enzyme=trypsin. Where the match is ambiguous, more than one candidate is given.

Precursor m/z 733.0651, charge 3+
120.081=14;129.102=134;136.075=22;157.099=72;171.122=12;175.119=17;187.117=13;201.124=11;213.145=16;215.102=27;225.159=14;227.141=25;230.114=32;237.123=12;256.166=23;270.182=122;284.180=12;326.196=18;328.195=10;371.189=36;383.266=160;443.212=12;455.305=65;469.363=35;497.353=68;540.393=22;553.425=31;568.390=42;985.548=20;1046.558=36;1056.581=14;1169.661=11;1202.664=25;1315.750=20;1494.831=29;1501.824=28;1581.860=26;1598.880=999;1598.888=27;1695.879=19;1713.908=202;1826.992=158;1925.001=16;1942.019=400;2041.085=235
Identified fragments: y_1 +R = 175.119; y_9 = 1046.558; y_10 +R = 1202.664; y_11 +L = 1315.750; y_12 +W = 1501.824; y_13 +P = 1598.880; y_14 +D = 1713.908; y_15 +I = 1826.992; y_16 +D = 1942.019; y_17 +V = 2041.085; b_2 +GV = 157.099; b_3 +V = 256.166; b_4 +D = 371.189; y_13-NH3 = 1581.860; y_16-NH3 = 1925.001; a_2 = 129.102; internal-LS = 201.124; internal-VD = 215.102; internal-VDID = 443.212; imm(F) = 120.081
Likeliest peptide: GVVDIDPWLRPFAQVLSER
Posterior probability: 99%
Modifications: none
Elemental formula: C101H157N27O28
Monoisotopic mass: 2196.1691 Da
Share of listed intensity explained: 74%
Bond coverage: 10 of 18
Observed mass: 2196.173 Da
Order taken from the database: G1-V2, P11-E18